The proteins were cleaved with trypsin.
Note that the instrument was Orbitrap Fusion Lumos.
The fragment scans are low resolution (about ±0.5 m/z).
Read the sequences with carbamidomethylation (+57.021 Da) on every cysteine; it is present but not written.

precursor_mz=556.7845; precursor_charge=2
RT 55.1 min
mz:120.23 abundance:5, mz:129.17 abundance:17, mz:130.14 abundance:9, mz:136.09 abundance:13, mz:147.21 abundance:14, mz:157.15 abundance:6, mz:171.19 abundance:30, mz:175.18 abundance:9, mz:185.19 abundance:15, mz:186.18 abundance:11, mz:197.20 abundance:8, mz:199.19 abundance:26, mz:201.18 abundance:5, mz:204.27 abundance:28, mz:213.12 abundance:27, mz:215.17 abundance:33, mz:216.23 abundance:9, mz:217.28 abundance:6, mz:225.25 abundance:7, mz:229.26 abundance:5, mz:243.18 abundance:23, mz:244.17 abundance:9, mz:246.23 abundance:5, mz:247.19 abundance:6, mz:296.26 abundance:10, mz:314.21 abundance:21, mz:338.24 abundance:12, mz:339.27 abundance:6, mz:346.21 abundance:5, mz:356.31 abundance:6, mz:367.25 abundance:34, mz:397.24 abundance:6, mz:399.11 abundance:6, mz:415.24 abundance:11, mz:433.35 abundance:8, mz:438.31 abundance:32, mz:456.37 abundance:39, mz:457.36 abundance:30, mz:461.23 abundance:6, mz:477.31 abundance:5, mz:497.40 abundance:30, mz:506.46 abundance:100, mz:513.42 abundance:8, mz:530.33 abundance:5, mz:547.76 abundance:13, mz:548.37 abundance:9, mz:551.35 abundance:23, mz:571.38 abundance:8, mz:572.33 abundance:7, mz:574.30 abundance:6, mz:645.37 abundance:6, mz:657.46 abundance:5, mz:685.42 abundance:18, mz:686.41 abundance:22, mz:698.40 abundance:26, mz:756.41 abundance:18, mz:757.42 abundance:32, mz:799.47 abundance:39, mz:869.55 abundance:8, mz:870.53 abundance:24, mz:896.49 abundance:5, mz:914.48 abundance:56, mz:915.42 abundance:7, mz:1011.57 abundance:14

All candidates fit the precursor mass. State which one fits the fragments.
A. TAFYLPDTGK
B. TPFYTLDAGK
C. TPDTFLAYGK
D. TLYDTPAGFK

The answer is C.

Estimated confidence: very high
Peak labels:
mz,ion
120.23,immonium F
129.17,y1-H2O
136.09,immonium Y
147.21,y1
171.19,a2
199.19,b2
204.27,y2
296.26,b3-H2O
314.21,b3
367.25,y3
397.24,b4-H2O
415.24,b4
438.31,y4
506.46,y9²⁺
547.76,parent-H2O²⁺
551.35,y5
657.46,b6-H2O
698.40,y6
799.47,y7
896.49,y8-H2O
914.48,y8
915.42,y8 M+1
1011.57,y9